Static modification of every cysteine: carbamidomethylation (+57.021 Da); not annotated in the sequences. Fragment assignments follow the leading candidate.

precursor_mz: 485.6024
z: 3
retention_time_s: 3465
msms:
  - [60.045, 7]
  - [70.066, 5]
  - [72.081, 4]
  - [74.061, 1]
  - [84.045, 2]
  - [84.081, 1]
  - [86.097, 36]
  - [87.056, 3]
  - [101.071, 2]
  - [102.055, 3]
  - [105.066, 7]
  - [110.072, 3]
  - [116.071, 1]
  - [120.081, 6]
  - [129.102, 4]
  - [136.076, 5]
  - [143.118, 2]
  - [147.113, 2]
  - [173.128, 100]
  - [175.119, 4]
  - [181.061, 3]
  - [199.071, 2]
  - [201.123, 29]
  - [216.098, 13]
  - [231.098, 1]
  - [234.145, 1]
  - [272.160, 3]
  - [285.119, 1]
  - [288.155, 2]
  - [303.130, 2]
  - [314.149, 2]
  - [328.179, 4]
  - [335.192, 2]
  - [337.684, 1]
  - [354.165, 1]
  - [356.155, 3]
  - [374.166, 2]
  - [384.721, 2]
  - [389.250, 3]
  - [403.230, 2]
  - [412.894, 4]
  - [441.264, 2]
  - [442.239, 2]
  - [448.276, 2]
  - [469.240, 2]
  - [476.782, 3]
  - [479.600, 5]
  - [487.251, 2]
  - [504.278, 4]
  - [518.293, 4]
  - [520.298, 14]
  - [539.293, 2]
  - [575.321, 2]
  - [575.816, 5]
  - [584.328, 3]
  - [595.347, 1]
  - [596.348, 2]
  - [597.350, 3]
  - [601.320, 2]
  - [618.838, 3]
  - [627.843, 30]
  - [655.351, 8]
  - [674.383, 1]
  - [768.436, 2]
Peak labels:
y1 +R 175.119
y3 +TI 389.250
y4 +E 518.293
y5 +H 655.351
y5(2+) 328.179
y6 +I 768.436
y6(2+) 384.721
y7(2+) +L 441.264
y8(2+) +A 476.782
y9(2+) +S 520.298
y10(2+) +Q 584.328
y11(2+) +S 627.843
b2 +SL 201.123
b3 +S 288.155
y10-H2O(2+) 575.321
y10-NH3(2+) 575.816
y11-H2O(2+) 618.838
a1 60.045
a2 173.128
precursor-H2O(3+) 479.600
int. SQ 216.098
int. ET 231.098
int. SAL 272.160
int. SQS-H2O 285.119
int. SQS 303.130
int. SQSA 374.166
imm T 74.061
imm E-H2O 84.045
imm L/I 86.097
imm Q 101.071
imm E 102.055
imm H 110.072
Candidate: SLSQSALIHETIR - 99%
PTMs: none; Chemical formula: C62H107N19O21; Calculated mass: 1453.7889 Da; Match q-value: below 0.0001; Protein's organism: Cryptococcus neoformans; Observed mass: 1453.785 Da; Order not shown by the fragments: S1-L2, T11-I12

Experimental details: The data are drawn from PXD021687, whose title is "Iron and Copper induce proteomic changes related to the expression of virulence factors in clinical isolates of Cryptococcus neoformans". Source organism: Cryptococcus neoformans VNI. Sample conditions: strain: clinical isolate 2807 (VNI); material: cytoplasmic protein extract of yeast cells; medium: minimal medium. The peptides result from digestion with trypsin. The experiment used Q Exactive HF as its mass spectrometer.